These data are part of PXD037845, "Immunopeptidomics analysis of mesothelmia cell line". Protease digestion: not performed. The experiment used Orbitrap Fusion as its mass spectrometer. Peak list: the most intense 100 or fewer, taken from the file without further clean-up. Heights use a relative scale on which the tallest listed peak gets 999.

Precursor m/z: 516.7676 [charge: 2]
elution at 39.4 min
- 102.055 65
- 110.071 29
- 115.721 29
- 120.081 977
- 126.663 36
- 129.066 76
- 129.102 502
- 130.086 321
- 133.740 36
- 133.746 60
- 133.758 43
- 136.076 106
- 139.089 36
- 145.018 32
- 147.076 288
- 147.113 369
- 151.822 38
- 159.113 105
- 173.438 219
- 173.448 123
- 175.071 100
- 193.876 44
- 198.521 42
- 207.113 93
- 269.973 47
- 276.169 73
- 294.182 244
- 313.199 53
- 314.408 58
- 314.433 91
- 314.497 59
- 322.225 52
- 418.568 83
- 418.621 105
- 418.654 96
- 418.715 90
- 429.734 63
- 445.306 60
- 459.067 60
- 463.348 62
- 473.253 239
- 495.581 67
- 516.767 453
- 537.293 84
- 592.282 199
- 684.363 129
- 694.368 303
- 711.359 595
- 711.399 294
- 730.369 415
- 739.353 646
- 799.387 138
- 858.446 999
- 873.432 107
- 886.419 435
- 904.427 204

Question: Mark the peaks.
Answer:
y1: 147.113
y2: 294.182
y6: 711.399
y7++: 429.734
y8++: 473.253
b2: 175.071
b6: 592.282
b7: 739.353
b8: 886.419
y1-H2O: 129.102
y1-NH3: 130.086
y2-H2O: 276.169
y6-NH3: 694.368
a2: 147.076
a7: 711.359
p++: 516.767
immonium F: 120.081

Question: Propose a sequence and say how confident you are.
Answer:
* SSFGRGFFK (prob. 99%)

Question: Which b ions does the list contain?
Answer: b2, b6, b7 and b8.

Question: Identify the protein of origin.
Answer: Liprin-beta-1 (PPFIBP1, Q86W92), residues 523 to 531.

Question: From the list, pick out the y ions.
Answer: y1, y2, y6, y7 and y8.

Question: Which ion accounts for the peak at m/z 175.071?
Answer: The identity of the m/z 175.071 peak is b2: the first 2 residues (SS), charge 1+.